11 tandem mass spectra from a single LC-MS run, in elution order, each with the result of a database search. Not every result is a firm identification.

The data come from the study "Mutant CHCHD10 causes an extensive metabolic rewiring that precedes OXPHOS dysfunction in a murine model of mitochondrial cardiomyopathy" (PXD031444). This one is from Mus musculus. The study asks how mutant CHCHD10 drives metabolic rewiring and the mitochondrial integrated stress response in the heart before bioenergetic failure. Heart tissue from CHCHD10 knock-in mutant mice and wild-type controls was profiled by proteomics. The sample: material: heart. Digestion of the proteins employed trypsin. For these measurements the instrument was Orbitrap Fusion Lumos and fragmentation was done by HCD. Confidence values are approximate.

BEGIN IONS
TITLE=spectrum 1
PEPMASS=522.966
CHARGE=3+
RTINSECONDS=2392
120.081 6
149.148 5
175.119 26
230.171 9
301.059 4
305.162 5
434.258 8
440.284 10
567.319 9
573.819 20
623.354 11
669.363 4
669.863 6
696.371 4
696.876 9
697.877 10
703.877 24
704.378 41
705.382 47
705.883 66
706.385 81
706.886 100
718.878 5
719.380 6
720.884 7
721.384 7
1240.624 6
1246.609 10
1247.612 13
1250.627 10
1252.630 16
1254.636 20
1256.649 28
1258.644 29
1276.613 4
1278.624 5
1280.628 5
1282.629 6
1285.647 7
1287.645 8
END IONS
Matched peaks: no ion series assigned
Rank 1: none found

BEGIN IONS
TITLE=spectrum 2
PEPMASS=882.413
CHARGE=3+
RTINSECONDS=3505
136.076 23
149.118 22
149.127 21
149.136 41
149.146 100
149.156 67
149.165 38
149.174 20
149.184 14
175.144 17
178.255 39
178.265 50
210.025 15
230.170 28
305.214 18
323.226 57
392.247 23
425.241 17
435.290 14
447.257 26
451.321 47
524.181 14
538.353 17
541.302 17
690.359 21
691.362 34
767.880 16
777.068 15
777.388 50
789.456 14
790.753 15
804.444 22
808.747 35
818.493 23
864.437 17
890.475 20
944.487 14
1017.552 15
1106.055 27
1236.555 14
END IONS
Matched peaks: no ion series assigned
Rank 1: no peptide assigned

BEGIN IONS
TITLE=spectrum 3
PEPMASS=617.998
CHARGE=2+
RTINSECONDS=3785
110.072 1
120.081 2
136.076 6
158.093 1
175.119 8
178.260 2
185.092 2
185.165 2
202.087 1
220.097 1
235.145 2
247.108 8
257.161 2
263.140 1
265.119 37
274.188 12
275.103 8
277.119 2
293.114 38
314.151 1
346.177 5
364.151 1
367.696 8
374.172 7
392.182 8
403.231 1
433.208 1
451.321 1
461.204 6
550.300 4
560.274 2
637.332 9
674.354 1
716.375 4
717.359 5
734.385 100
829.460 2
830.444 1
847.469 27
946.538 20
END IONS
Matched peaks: no ion series assigned
Rank 1: not identified

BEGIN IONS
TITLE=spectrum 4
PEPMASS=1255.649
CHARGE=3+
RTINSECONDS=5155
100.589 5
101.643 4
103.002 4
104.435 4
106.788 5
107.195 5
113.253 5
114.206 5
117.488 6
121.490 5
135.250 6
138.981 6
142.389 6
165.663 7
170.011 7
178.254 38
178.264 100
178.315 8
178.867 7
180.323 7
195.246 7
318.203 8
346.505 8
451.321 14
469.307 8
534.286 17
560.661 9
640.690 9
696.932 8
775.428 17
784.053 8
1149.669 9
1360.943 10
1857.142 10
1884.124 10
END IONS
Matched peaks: no ion series assigned
Rank 1: not identified

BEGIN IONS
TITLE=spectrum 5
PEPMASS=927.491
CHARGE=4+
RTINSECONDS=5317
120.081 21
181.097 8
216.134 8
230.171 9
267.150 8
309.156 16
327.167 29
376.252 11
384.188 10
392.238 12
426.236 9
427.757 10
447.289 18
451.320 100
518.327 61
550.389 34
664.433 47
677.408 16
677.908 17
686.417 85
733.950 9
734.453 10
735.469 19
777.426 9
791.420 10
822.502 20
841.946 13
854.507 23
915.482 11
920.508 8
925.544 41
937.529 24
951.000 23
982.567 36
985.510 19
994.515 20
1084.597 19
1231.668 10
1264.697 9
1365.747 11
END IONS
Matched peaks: no ion series assigned
Rank 1: no peptide assigned

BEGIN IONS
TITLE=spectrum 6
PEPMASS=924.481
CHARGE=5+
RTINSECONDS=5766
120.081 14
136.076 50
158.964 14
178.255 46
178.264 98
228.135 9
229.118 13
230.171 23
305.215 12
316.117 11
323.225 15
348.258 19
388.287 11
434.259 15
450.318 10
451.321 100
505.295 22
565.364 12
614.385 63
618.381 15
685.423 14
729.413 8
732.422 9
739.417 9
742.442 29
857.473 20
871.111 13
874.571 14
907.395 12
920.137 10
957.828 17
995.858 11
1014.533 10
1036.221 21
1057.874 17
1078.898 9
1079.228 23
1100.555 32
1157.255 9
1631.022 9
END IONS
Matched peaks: no ion series assigned
Rank 1: unassigned
Several fragments fit a peptide of similar m/z: [+304.2071]-EAINQGM[+15.9949]DEELERDEK[+304.2071]VFLLGEEVAQYDGAYK[+304.2071] (5+), giving y1 = 451.321; b2 = 505.295; y2 = 614.385; b3 = 618.381; y3 = 685.423; b4 = 732.422; y4 = 742.442; y5 = 857.473

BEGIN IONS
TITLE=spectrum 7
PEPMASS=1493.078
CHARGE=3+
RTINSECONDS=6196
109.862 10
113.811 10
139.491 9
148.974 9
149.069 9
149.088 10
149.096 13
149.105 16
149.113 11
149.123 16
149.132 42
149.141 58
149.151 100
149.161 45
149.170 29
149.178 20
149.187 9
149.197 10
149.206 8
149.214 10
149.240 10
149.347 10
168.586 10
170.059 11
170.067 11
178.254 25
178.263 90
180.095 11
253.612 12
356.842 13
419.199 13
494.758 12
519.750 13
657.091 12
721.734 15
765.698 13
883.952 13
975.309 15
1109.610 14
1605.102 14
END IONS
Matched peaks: no ion series assigned
Rank 1: no reliable match

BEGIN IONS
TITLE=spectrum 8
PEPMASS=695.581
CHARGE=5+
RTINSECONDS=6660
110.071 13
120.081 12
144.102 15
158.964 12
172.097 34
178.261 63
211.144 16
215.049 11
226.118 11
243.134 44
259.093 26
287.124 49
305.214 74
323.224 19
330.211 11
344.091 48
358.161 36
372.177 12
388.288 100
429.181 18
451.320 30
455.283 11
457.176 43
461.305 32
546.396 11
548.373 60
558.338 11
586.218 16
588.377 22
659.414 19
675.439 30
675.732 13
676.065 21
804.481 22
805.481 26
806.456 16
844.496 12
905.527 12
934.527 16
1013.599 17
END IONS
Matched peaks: no ion series assigned
Rank 1: no reliable match

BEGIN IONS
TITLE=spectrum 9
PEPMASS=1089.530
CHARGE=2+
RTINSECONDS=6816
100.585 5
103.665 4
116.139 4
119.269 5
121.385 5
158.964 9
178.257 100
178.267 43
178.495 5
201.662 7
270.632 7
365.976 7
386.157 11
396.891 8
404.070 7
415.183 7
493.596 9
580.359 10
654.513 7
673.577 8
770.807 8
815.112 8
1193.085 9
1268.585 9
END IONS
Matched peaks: no ion series assigned
Rank 1: unidentified

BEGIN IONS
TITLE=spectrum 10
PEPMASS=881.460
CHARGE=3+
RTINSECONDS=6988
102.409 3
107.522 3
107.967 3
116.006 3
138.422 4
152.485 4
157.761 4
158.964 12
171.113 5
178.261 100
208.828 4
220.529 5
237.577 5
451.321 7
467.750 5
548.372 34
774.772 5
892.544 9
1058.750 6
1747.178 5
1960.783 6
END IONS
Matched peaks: no ion series assigned
Rank 1: unidentified

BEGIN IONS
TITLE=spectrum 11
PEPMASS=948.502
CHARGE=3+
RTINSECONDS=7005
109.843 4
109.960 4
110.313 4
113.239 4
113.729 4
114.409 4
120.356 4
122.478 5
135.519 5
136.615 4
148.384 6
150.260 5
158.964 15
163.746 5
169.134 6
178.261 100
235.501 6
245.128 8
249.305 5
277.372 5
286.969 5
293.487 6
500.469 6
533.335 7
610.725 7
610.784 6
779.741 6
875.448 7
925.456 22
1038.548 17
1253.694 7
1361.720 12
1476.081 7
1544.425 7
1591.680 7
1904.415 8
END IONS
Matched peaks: no ion series assigned
Rank 1: no peptide assigned